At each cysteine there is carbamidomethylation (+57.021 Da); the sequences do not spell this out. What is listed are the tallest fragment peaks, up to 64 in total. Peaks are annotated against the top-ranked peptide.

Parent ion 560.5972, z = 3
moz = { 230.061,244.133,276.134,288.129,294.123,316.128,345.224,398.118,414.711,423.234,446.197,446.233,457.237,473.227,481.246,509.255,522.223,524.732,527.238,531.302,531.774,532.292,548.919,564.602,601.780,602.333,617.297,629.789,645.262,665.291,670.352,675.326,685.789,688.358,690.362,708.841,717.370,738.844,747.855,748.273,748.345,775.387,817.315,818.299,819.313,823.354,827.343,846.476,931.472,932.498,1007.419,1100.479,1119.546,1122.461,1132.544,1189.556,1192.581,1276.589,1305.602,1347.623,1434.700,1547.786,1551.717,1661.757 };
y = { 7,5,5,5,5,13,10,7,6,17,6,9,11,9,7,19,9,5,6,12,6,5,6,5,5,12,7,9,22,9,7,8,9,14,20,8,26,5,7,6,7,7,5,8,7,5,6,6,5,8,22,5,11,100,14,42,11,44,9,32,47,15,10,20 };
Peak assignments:
m/z 276.134: internal-GFA
m/z 316.128: b3-NH3+
m/z 345.224: y3+
m/z 423.234: y7++
m/z 509.255: y9++
m/z 531.302: y4+
m/z 602.333: y5+
m/z 629.789: y12-H2O++
m/z 645.262: b7-H2O+
m/z 717.370: y6+
m/z 738.844: y14-H2O++
m/z 747.855: y14++
m/z 817.315: b9-H2O+
m/z 818.299: b9-NH3+
m/z 1132.544: y10+
m/z 1189.556: y11+
m/z 1276.589: y12+
m/z 1347.623: y13+
m/z 1551.717: y15+
Assignment: QGFASGDGDKDAWAVR (confidence 0.99)
PTMs: none
Molecular formula: C72H106N22O25
Calculated mass: 1678.7699 Da
Intensity explained: 38%
Backbone bonds with an ion: 12 of 15
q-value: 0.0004
Observed mass: 1678.770 Da

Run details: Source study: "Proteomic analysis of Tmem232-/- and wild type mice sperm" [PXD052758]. Origin (species): Mus musculus. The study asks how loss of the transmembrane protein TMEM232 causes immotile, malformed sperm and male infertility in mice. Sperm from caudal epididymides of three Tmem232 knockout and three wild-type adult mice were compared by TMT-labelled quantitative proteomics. Sample conditions: material: sperm from caudal epididymis; time: 8 weeks old; multiplexed genotypes: Tmem232 knockout and wild type. Enzyme used for proteolysis: trypsin. For these measurements the instrument was timsTOF Pro. Charge deconvolution was applied to those fragments whose charge was readable.